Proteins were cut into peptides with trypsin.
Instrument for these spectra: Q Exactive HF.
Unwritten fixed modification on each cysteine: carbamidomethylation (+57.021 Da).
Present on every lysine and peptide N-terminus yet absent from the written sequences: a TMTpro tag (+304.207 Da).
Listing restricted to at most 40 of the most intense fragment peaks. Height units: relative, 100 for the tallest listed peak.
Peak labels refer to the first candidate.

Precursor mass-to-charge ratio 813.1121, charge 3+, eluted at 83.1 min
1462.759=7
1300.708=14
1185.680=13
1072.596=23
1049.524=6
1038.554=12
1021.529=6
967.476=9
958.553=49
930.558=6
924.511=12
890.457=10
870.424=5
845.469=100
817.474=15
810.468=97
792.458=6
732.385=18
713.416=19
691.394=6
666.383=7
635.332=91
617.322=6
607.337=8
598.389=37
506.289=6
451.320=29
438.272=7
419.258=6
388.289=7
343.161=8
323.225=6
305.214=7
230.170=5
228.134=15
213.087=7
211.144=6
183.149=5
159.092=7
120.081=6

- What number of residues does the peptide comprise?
  It has 16 residues.

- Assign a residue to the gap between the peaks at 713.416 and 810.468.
  The interval measures 97.052 and matches proline (P), residue mass 97.053.

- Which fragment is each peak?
  y1 +K (451.320), y2 +F (598.389), y3 +D (713.416), y4 +P (810.468), y5 +N (924.511), y6 +N (1038.554), b1 +N (419.258), b2 +S (506.289), b3 +E (635.332), b4 +P (732.385), b5 +L (845.469), b6 +I (958.553), b7 +N (1072.596), b8 +L (1185.680), b9 +D (1300.708), y4-18 (792.458), y6-17 (1021.529), y10-17 (1462.759), b3-18 (617.322), a3 (607.337), a5 (817.474), a6 (930.558), internal PL-28 (183.149), internal PL (211.144), internal PD (213.087), internal IN (228.134), internal NLD (343.161), internal PLIN (438.272), internal PLINLD (666.383), Imm-F (120.081), intact tag (305.214)

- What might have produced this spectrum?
  NSEPLINLDVNNPDFK (near certain)

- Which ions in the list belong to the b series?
  b1, b2, b3, b4, b5, b6, b7, b8 and b9.

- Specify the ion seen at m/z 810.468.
  The signal at m/z 810.468 corresponds to y4, namely the last 4 residues (PDFK), charge 1+.

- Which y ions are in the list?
  y1, y2, y3, y4, y5 and y6.